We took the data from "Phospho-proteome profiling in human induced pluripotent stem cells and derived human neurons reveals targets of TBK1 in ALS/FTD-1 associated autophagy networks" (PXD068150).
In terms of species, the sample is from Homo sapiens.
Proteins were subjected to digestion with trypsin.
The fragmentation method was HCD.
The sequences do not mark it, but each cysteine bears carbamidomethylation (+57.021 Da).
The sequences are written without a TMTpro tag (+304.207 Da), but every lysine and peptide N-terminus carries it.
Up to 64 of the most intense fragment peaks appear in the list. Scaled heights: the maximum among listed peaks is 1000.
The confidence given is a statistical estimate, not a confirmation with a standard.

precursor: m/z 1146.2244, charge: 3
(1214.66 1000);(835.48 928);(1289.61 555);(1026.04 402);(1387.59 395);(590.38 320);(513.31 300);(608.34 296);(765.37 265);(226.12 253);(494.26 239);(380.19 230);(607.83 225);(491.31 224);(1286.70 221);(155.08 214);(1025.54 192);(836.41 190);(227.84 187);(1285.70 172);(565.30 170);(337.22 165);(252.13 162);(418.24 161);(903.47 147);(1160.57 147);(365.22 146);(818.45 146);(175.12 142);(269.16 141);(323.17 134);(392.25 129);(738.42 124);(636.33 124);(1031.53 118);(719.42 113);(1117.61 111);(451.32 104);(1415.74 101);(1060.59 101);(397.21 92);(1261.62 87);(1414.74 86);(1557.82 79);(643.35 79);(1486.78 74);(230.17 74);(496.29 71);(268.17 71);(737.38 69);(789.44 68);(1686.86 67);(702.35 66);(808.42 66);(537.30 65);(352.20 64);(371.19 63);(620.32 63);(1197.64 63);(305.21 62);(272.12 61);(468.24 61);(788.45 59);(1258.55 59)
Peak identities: 1214.66 is y11 | 835.48 is y7 | 1289.61 is b9-98 | 1026.04 is y20^2 M+1 | 1387.59 is b9 | 590.38 is b3 | 513.31 is y4 | 608.34 is y11^2 M+1 | 226.12 is int(PQ) | 494.26 is int(PPGLE) | 380.19 is int(PGPQ) | 607.83 is y11^2 | 491.31 is b2 | 1286.70 is y12 M+1 | 155.08 is int(PG) | 1025.54 is y20^2 | 1285.70 is y12 | 565.30 is int(PPGLEA) | 252.13 is int(PPG) | 418.24 is y7^2 | 903.47 is b6-98 | 1160.57 is b8-98 | 365.22 is int(PPGL) | 818.45 is y7-17 | 175.12 is y1 | 323.17 is int(PQP) | 392.25 is b1 | 738.42 is y6 | 1031.53 is b7-98 | 719.42 is b4 | 1117.61 is y10 | 1415.74 is y13 M+1 | 1060.59 is y9 | 397.21 is int(PGLE) | 1414.74 is y13 | 643.35 is y12^2 | 496.29 is y4-17 | 268.17 is int(PGL) | 371.19 is int(GLEA) | 1197.64 is y11-17 | 305.21 is intact tag | 272.12 is int(EAA) | 468.24 is int(PGLEA) | 788.45 is b5-98 | 1258.55 is b8
Suggested sequence: SVVES[Phospho]DQEEPPGLEAAEAPGPQPPQPLQR
Probability: 0.99
Modified residues: phosphorylation on S5
Error: -0.2 ppm
Matched intensity: 82%
Bonds covered: 15 of 28
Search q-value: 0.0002
Species: Homo sapiens
Precursor neutral mass: 3435.651 Da